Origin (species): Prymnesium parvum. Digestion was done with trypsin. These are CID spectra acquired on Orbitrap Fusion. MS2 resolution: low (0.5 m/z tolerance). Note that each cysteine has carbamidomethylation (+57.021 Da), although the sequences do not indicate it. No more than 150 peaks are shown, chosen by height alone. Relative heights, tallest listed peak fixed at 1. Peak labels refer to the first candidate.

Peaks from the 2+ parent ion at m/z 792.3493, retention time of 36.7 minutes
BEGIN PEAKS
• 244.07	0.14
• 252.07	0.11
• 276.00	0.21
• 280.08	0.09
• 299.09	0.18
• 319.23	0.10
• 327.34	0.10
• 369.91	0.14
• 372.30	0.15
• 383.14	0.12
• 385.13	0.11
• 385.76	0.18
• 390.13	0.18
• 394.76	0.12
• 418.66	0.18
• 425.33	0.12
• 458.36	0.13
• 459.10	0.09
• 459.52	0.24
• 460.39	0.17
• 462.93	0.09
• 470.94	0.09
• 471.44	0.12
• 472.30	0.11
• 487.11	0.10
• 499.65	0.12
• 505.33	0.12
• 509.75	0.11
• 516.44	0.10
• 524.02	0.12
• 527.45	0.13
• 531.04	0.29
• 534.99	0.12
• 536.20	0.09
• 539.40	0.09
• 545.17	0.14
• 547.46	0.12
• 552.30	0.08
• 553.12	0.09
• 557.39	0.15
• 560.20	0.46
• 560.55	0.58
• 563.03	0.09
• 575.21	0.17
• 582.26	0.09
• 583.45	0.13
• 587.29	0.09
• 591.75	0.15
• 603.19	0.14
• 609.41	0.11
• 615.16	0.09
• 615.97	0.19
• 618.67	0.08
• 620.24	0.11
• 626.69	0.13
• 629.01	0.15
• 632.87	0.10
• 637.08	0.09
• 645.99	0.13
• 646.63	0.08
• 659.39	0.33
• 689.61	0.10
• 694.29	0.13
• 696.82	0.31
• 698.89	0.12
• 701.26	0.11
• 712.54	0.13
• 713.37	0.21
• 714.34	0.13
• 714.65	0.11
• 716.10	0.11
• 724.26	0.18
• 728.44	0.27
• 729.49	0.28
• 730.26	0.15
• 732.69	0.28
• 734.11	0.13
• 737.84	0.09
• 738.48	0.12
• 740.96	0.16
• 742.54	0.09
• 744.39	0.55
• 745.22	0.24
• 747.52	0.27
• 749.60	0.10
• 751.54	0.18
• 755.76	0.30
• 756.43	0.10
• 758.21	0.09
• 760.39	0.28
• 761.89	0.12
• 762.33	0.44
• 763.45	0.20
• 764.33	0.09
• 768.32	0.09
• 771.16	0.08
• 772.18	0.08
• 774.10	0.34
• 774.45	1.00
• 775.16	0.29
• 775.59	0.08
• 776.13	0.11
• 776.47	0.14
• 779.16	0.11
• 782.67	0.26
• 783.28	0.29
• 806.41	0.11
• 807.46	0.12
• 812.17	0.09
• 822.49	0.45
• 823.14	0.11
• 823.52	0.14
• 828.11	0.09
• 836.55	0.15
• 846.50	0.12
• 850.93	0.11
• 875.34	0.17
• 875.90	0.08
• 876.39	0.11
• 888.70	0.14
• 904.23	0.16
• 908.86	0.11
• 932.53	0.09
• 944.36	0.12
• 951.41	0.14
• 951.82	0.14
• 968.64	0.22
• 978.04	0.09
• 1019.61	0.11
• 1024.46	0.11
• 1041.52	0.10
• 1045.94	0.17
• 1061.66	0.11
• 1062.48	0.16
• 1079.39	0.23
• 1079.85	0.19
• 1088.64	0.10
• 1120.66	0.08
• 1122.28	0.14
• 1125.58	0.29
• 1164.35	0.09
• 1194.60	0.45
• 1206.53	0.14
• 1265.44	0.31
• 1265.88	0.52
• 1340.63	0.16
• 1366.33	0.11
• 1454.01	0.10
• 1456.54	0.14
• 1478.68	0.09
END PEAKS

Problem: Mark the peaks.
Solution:
* 244.07 = y2
* 372.30 = y3
* 560.55 = y5
* 659.39 = y6
* 822.49 = y7
* 951.41 = y8
* 1079.39 = y9
* 1194.60 = y10
* 1265.88 = y11
* 319.23 = b3
* 390.13 = b4
* 505.33 = b5
* 762.33 = b7
* 1024.46 = b9
* 1125.58 = b10
* 1340.63 = b12
* 487.11 = b5-18
* 744.39 = b7-18
* 745.22 = b7-18 isotope
* 763.45 = b7 isotope

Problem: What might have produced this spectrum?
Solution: TGCADQEYVTSQPK (confident)

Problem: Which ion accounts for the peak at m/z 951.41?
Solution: m/z 951.41 is due to y8, that is, the last 8 residues (EYVTSQPK), charge 1+.

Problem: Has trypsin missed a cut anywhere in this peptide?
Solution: It has none.